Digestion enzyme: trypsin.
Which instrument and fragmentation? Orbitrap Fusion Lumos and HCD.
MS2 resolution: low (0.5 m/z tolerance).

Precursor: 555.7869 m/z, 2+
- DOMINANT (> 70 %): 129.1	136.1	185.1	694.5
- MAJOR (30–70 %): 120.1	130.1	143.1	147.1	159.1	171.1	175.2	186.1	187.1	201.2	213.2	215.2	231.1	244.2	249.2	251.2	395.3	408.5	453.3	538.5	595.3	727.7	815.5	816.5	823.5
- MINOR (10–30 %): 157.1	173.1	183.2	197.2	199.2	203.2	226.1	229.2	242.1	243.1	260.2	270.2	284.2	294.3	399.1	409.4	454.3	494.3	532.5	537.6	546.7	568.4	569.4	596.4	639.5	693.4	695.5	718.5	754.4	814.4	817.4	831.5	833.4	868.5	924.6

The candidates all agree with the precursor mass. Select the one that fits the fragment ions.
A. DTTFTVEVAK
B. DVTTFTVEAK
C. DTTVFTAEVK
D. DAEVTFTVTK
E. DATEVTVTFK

Answer: E

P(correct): 0.99
Fragment matches: Imm-F (120.1); y1-H2O (129.1); y1 (147.1); a2 (159.1); b2 (187.1); a3 (260.2); b3-H2O (270.2); y2 (294.3); y3 (395.3); b4-H2O (399.1); y4 (494.3); p-H2O^2+ (546.7); y5 (595.3); y6 (694.5); y6 isotope (695.5); y7 (823.5); y8 (924.6)